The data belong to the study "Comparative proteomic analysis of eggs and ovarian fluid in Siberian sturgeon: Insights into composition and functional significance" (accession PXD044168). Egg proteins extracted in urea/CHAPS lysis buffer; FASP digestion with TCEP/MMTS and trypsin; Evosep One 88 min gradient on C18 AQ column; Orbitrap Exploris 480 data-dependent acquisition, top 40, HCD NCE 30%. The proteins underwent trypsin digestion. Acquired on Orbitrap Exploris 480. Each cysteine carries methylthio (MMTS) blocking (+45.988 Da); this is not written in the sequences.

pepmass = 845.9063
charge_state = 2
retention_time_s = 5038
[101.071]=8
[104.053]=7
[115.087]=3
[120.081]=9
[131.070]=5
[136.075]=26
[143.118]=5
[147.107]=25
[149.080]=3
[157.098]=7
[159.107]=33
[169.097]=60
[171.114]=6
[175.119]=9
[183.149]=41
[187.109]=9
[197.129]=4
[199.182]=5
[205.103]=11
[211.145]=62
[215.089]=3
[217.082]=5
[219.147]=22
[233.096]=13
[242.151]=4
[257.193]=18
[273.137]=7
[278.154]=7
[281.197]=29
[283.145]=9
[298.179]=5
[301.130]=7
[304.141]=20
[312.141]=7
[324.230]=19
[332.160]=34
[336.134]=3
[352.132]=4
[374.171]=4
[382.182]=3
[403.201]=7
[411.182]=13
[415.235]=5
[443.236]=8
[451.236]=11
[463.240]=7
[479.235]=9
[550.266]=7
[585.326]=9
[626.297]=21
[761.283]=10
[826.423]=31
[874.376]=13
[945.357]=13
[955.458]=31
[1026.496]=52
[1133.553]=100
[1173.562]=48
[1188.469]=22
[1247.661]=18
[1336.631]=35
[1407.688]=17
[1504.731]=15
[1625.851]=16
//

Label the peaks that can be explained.
278.15	y(2)
463.24	y(4)
626.30	y(5)
826.42	y(7)
955.46	y(8)
1026.50	y(9)
1173.56	y(10)
1336.63	y(11)
1407.69	y(12)
1504.73	y(13)
187.11	b(2)
332.16	y(3)-NH3
169.10	b(2)-H2O
479.24	internal PAYF
550.27	internal PAYFA
104.05	imm. M
120.08	imm. F
136.08	imm. Y

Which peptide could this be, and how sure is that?
SVPAYFAESLYNAMK (0.90)

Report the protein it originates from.
Annexin (EOD39_12750, A0A444UKB2, Acipenser ruthenus), residues 446 to 460; it is shared, with other genes numbering 1.

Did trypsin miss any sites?
None were missed.